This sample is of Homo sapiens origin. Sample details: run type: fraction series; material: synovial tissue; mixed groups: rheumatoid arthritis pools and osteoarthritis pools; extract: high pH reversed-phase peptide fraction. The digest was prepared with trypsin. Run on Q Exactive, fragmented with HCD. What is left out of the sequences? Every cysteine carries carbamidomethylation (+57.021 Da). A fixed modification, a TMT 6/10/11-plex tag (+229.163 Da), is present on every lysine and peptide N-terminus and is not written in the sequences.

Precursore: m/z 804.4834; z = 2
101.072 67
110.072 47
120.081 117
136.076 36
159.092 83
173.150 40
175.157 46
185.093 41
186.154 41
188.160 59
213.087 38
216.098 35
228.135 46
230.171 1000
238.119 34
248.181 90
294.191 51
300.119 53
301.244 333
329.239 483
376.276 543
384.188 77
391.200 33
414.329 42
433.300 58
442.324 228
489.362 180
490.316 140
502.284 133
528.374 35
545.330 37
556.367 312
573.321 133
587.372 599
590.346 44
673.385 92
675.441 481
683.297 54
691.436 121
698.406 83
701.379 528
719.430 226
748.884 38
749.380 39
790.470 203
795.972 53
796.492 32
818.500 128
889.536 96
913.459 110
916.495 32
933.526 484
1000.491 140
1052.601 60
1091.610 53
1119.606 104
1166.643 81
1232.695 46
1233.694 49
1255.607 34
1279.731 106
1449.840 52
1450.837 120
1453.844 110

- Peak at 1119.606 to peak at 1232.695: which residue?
  The two peaks differ by 113.089; this matches leucine or isoleucine (L/I), residue mass 113.084.

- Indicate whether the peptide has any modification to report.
  No, none to report.

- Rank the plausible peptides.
  VLNYVDWIK - 0.99

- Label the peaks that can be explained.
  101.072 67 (unknown)
110.072 47 (unknown)
120.081 117 (unknown)
136.076 36 (immonium Y)
159.092 83 (immonium W)
173.150 40 (unknown)
175.157 46 (unknown)
185.093 41 (unknown)
186.154 41 (unknown)
188.160 59 (unknown)
213.087 38 (unknown)
216.098 35 (unknown)
228.135 46 (internal-LN)
230.171 1000 (intact tag)
238.119 34 (unknown)
248.181 90 (unknown)
294.191 51 (unknown)
300.119 53 (unknown)
301.244 333 (a1)
329.239 483 (b1)
376.276 543 (y1)
384.188 77 (unknown)
391.200 33 (internal-LNY)
414.329 42 (a2)
433.300 58 (unknown)
442.324 228 (b2)
489.362 180 (y2)
490.316 140 (unknown)
502.284 133 (unknown)
528.374 35 (a3)
545.330 37 (unknown)
556.367 312 (b3)
573.321 133 (unknown)
587.372 599 (unknown)
590.346 44 (unknown)
673.385 92 (unknown)
675.441 481 (y3)
683.297 54 (unknown)
691.436 121 (a4)
698.406 83 (unknown)
701.379 528 (unknown)
719.430 226 (b4)
748.884 38 (unknown)
749.380 39 (unknown)
790.470 203 (y4)
795.972 53 (precursor-NH3(2+))
796.492 32 (unknown)
818.500 128 (b5)
889.536 96 (y5)
913.459 110 (unknown)
916.495 32 (b6-NH3)
933.526 484 (b6)
1000.491 140 (unknown)
1052.601 60 (y6)
1091.610 53 (a7)
1119.606 104 (b7)
1166.643 81 (y7)
1232.695 46 (b8)
1233.694 49 (b8 iso1)
1255.607 34 (unknown)
1279.731 106 (y8)
1449.840 52 (unknown)
1450.837 120 (unknown)
1453.844 110 (unknown)

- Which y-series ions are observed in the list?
  y1, y2, y3, y4, y5, y6, y7 and y8.

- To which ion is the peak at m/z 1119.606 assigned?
  At m/z 1119.606: b7, corresponding to the first 7 residues (VLNYVDW), charge 1+.

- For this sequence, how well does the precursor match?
  Theory gives m/z 804.4817; the error is then +2.1 ppm.

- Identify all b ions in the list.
  b1, b2, b3, b4, b5, b6, b7 and b8.